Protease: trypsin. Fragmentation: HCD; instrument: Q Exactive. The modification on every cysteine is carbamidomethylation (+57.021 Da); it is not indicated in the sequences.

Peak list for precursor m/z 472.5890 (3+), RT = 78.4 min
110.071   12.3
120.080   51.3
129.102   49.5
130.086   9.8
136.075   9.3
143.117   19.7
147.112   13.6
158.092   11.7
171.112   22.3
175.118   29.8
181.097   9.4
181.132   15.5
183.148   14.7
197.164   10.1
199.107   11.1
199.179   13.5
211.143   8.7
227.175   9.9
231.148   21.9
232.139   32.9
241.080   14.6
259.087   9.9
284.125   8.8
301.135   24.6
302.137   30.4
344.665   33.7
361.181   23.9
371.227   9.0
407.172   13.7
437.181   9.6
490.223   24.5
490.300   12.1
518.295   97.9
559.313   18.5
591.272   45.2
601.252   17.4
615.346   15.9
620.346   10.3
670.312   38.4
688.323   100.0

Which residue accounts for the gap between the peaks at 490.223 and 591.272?
Subtraction gives 101.049, which matches the residue mass of threonine (T) (101.048).

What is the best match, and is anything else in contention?
KIEFPLPTEEGR
Probability correct: 0.99

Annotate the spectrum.
175.118 (y1), 232.139 (y2), 361.181 (y3), 181.097 (y3++), 490.223 (y4), 591.272 (y5), 688.323 (y6), 344.665 (y6++), 371.227 (b3), 518.295 (b4), 615.346 (b5), 158.092 (y1-NH3), 670.312 (y6-H2O), 490.300 (a4), 171.112 (PT-CO internal), 183.148 (PL-CO internal), 199.107 (PT internal), 211.143 (PL internal), 120.080 (Imm-F)

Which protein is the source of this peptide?
26S proteasome regulatory subunit 6A (DASC09_052740, A0AAV5QTW8, Saccharomycopsis crataegensis), residues 356 to 367.